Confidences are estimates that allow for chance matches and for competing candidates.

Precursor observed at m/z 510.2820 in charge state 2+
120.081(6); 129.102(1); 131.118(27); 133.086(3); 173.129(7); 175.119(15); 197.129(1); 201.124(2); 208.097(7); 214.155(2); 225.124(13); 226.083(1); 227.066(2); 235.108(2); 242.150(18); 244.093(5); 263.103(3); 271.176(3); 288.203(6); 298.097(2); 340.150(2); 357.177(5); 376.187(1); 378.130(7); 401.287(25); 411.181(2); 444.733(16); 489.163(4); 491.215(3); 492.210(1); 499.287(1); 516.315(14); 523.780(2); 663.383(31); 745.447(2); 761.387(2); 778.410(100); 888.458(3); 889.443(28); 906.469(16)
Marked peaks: y6 778.41; y5 663.38; y7-NH3 889.44; y3 401.29; b2 242.15; y7-H2O++ 444.73; y7 906.47; y1 175.12; y4 516.32; b2-NH3 225.12; DFD internal 378.13; y2 288.20; immonium F 120.08; b3 357.18; QD internal 244.09; DFDL internal 491.22; y7-H2O 888.46; y2-NH3 271.18; DF internal 263.10; y6-NH3 761.39; a2 214.16; DF-CO internal 235.11; b3-NH3 340.15; FDL internal 376.19; y4-NH3 499.29
Top candidate: LQDFDLLR
Confidence: uncertain, 50%
Alternatives: LQDFDLIR, uncertain, 50%
Mass alone cannot separate the I and L versions.
Neutral mass: 1018.549 Da

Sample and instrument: The specimen is from Homo sapiens. Fragmentation = HCD.